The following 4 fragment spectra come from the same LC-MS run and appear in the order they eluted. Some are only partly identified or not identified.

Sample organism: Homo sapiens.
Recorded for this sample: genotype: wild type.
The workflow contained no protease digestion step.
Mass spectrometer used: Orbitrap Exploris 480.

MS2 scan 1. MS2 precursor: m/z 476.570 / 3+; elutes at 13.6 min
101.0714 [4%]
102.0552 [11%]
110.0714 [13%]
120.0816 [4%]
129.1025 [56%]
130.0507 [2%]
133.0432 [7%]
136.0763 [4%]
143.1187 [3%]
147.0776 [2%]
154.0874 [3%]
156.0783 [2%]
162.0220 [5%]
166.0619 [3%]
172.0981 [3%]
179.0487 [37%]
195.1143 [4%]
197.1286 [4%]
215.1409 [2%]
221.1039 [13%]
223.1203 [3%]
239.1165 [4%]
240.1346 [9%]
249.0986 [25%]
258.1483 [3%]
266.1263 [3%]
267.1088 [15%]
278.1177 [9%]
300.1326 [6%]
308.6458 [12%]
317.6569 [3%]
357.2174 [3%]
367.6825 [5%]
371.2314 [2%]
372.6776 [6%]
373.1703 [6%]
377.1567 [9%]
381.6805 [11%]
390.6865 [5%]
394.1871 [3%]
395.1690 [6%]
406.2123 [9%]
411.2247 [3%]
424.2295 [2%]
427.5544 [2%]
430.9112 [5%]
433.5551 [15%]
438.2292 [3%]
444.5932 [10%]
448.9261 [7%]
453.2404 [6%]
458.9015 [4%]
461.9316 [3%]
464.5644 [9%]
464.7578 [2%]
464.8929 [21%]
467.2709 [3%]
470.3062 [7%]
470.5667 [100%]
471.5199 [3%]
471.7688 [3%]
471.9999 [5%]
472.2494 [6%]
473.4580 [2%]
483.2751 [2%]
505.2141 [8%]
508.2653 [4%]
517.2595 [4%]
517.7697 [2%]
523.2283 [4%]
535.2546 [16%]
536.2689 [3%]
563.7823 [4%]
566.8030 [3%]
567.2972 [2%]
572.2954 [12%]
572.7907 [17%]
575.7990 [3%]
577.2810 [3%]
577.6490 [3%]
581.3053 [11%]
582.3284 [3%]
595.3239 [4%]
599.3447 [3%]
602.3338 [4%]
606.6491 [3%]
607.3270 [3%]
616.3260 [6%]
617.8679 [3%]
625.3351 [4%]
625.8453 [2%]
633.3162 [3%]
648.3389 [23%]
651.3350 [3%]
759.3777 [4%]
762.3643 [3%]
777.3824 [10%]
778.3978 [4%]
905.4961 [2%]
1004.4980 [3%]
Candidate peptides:
#1 EHQQKELEKVC(+57.02) 99%
Mods: carbamidomethylation on C11; Intensity explained: 56%; Bond coverage: 10 of 10; Protein's organism: Homo sapiens
Assigned peaks: {"101.0714": "imm. Q", "102.0552": "a1", "110.0714": "imm. H", "133.0432": "imm. C(cam)", "179.0487": "y1", "239.1165": "a2", "249.0986": "b2-H2O", "266.1263": "HQ internal", "267.1088": "b2", "278.1177": "y2", "371.2314": "KEL internal", "377.1567": "b3-H2O", "381.6805": "b6-H2O^2+", "390.6865": "b6^2+", "394.1871": "HQQ internal", "395.1690": "b3", "406.2123": "y3", "433.5551": "y10^3+", "438.2292": "b7-H2O^2+", "453.2404": "y7^2+", "470.5667": "parent-H2O^3+", "505.2141": "b4-H2O", "508.2653": "y8-H2O^2+", "523.2283": "b4", "535.2546": "y4", "572.2954": "y9-H2O^2+", "572.7907": "y9-NH3^2+", "575.7990": "b9^2+", "581.3053": "y9^2+", "616.3260": "b10-H2O^2+", "625.3351": "b10^2+", "633.3162": "b5-H2O", "648.3389": "y5", "759.3777": "y6-H2O", "762.3643": "b6-H2O", "777.3824": "y6"}

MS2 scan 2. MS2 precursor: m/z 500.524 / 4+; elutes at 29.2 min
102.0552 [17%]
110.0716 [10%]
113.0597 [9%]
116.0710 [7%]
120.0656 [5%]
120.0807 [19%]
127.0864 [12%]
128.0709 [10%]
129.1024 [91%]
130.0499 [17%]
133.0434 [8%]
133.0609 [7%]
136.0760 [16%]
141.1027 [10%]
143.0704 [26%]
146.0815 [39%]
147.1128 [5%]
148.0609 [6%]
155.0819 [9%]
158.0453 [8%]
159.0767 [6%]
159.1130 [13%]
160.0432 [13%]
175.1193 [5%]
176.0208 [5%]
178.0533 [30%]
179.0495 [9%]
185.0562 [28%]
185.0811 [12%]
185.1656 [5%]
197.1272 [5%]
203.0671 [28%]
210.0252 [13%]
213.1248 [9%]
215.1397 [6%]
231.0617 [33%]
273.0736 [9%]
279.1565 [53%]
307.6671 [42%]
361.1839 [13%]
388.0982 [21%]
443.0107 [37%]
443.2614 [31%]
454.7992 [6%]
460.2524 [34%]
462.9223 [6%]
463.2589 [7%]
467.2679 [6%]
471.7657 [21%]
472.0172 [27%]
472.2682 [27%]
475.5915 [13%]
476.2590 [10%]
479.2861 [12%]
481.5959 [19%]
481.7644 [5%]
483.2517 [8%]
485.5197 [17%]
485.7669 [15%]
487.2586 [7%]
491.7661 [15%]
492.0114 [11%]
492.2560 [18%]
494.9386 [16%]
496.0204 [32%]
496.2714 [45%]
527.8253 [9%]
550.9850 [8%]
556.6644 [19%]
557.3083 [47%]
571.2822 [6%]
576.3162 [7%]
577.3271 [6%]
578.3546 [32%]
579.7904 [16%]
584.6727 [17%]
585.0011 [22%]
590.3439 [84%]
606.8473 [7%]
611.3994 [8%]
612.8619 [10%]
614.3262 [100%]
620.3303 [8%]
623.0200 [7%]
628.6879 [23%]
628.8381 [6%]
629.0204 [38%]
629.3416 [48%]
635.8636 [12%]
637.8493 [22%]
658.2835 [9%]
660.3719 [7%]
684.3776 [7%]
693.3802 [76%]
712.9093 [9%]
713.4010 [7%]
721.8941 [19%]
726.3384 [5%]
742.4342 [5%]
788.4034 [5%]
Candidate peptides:
#1 DDTSRSIIRNVKGPVREG 99%
Mods: none; Intensity explained: 50%; Bond coverage: 8 of 17; Protein's organism: Homo sapiens
Assigned peaks: {"102.0552": "imm. E", "127.0864": "GP-CO internal", "155.0819": "GP internal", "197.1272": "PV internal", "203.0671": "a2", "231.0617": "b2", "279.1565": "y5^2+", "307.6671": "y6^2+", "361.1839": "y3", "443.0107": "y16^4+", "443.2614": "y16^4+ 13C", "460.2524": "y4", "471.7657": "y17^4+", "472.0172": "y17^4+ 13C", "472.2682": "y17^4+ 13C2", "481.5959": "b13^3+", "496.0204": "parent-H2O^4+", "496.2714": "parent-NH3^4+", "556.6644": "y15^3+", "557.3083": "y5", "571.2822": "b10-NH3^2+", "590.3439": "y16^3+", "612.8619": "y11^2+", "614.3262": "y6", "620.3303": "b11-H2O^2+", "628.6879": "y17^3+", "629.0204": "y17^3+ 13C", "684.3776": "b12-H2O^2+", "693.3802": "b12^2+", "721.8941": "b13^2+"}

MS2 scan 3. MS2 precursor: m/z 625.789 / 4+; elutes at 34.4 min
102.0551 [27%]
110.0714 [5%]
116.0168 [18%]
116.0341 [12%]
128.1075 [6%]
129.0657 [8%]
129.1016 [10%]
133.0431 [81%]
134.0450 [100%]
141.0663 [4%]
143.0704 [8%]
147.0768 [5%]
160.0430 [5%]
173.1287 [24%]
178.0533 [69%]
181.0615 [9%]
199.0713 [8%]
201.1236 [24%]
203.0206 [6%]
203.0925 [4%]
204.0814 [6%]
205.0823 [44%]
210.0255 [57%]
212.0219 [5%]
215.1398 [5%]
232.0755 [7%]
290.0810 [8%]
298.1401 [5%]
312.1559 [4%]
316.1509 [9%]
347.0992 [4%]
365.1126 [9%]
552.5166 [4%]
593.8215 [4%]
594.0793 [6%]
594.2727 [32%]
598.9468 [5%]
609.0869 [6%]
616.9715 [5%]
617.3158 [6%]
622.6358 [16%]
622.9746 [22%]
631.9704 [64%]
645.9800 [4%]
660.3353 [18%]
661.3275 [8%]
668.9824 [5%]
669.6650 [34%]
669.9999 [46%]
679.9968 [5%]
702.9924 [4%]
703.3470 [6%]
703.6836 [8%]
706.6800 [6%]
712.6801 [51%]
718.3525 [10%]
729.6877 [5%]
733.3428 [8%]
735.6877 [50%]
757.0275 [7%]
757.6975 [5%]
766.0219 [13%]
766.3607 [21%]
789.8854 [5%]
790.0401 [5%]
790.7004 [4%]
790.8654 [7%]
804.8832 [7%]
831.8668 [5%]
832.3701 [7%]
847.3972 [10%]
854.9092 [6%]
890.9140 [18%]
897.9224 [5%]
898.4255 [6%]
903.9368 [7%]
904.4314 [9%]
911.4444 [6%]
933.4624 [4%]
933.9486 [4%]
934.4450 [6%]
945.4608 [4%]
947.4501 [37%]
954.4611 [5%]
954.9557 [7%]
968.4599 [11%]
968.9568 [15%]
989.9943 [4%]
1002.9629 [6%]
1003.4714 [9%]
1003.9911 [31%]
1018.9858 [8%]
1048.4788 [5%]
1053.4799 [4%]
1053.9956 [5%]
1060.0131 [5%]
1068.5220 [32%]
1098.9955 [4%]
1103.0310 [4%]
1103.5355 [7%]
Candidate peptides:
#1 VTDLTKVHKEC(+57.02)C(+57.02)HGDLLEC(+57.02)AD 90%
Mods: carbamidomethylation on C11, carbamidomethylation on C12 and carbamidomethylation on C19; Intensity explained: 52%; Bond coverage: 9 of 20; Protein's organism: Bos taurus
Assigned peaks: {"102.0551": "imm. E", "110.0714": "imm. H", "116.0341": "y1-H2O", "133.0431": "imm. C(cam)", "134.0450": "y1", "173.1287": "a2", "201.1236": "b2", "205.0823": "y2", "298.1401": "b3-H2O", "316.1509": "b3", "347.0992": "y3-H2O", "365.1126": "y3", "594.2727": "b15^3+", "631.9704": "b16^3+", "669.6650": "b17^3+", "669.9999": "b17^3+ 13C", "712.6801": "b18^3+", "766.0219": "b19^3+", "766.3607": "b19^3+ 13C", "804.8832": "b13^2+", "890.9140": "b15^2+", "947.4501": "b16^2+", "1003.9911": "b17^2+", "1068.5220": "b18^2+"}

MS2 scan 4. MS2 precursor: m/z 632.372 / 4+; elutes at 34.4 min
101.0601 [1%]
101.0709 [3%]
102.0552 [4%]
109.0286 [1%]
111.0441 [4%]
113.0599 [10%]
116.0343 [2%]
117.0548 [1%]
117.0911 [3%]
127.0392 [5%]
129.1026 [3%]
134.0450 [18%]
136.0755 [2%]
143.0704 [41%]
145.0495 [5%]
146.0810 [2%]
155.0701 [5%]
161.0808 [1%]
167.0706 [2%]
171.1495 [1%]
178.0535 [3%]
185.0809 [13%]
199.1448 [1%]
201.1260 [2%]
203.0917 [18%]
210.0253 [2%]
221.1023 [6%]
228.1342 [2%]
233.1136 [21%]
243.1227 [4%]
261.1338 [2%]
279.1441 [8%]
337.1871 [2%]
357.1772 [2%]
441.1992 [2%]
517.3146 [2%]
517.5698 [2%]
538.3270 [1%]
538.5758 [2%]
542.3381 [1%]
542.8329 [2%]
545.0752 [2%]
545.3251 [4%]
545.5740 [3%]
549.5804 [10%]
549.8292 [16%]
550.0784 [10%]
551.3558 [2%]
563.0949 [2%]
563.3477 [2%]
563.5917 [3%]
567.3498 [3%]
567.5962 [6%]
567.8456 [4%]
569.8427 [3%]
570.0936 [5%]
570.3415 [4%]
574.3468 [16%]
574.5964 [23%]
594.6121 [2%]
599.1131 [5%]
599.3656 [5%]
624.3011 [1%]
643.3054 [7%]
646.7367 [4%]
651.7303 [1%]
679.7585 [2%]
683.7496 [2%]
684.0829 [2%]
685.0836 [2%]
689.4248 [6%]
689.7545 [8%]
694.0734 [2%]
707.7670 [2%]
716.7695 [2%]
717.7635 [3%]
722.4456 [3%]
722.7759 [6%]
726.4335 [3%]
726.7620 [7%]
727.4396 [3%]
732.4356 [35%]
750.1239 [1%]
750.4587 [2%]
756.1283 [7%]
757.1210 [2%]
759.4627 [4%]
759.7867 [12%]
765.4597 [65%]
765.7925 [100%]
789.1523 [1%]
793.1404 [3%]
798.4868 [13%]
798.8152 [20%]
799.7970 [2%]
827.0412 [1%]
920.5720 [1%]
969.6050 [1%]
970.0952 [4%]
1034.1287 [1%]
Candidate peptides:
#1 LEERDIKKTRKIKTVVQEVVD 80%
Assigned peaks: {"101.0709": "imm. Q", "102.0552": "imm. E", "116.0343": "y1-H2O", "134.0450": "y1", "233.1136": "y2", "357.1772": "VQE internal", "643.3054": "b5", "646.7367": "b16^3+", "689.4248": "b17^3+", "689.7545": "b17^3+ 13C", "732.4356": "b18^3+", "765.4597": "b19^3+", "765.7925": "b19^3+ 13C", "798.4868": "b20^3+", "798.8152": "b20^3+ 13C", "969.6050": "b16^2+"}